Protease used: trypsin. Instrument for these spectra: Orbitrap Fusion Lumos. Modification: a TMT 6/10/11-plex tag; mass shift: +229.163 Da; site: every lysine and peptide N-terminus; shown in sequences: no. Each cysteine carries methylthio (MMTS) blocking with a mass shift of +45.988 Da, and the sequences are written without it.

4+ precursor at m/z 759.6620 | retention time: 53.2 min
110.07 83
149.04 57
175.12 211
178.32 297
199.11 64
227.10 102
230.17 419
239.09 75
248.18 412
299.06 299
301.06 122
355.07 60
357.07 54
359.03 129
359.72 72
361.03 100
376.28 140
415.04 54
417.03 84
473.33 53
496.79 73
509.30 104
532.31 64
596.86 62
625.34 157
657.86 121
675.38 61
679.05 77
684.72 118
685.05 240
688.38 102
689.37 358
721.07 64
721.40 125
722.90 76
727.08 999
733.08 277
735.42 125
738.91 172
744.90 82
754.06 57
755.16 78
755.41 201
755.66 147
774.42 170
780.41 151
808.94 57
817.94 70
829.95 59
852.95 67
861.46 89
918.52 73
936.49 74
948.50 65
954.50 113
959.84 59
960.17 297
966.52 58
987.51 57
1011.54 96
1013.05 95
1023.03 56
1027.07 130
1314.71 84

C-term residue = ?
R, arginine.

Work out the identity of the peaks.
y1+ 175.12, y4++ 359.72, y6+ 918.52, y7++ 509.30, y10+ 1314.71, y10++ 657.86, y12++ 744.90, y13++ 780.41, y14++ 829.95, b4++ 496.79, b5++ 532.31, b7++ 625.34, b8++ 689.37, b9++ 738.91, b10++ 774.42, b11++ 817.94, b12++ 861.46, b21+++ 954.50, b11-H2O++ 808.94, b14-H2O++ 936.49, precursor-H2O++++ 755.16, precursor-NH3++++ 755.41, cleaved tag 230.17, precursor-NH3++++ M+1 755.66

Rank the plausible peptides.
  EFKEAGEQVASSPAEVAEKADR (99%)